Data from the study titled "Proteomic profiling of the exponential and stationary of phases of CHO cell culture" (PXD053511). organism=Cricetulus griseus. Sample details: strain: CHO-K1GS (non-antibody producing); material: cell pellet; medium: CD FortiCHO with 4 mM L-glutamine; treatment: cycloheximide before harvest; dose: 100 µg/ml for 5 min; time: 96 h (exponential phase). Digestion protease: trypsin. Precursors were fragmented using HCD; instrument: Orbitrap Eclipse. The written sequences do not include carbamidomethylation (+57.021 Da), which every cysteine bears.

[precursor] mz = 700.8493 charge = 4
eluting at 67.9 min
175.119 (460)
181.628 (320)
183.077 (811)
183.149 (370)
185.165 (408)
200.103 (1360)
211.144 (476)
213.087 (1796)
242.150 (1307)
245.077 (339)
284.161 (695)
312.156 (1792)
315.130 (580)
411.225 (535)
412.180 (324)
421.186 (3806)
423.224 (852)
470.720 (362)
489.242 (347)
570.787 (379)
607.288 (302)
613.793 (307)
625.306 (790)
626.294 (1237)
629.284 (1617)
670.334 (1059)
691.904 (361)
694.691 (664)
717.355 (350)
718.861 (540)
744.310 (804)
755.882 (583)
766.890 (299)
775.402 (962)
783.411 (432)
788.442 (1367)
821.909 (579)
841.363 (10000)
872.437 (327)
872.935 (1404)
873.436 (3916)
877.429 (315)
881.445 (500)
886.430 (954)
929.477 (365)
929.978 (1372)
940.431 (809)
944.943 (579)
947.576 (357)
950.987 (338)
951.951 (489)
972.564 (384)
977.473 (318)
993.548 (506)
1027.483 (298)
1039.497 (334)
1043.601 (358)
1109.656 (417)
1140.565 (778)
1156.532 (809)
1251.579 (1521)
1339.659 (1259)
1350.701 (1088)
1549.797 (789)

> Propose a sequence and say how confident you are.
AQDELSSRPQNLPLPDVVPDGEMHR
Probability correct: 99%

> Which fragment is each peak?
175.119: y(1)
183.077: b(2)-NH3
183.149: internal LP-CO
200.103: b(2)
211.144: internal LP
213.087: internal PD
245.077: internal DE
312.156: internal PDV
315.130: b(3)
411.225: internal PDVV
412.180: y(7)-H2O²⁺
421.186: y(7)²⁺
423.224: internal PLPD
470.720: y(8)²⁺
613.793: b(11)²⁺
626.294: y(11)²⁺
629.284: y(5)
670.334: b(12)²⁺
718.861: b(13)²⁺
744.310: y(6)
766.890: b(14)-NH3²⁺
775.402: b(14)²⁺
841.363: y(7)
872.437: b(16)-H2O²⁺
872.935: b(16)-NH3²⁺
881.445: b(16)²⁺
940.431: y(8)
1039.497: y(9)
1251.579: y(11)
1339.659: b(12)
1549.797: b(14)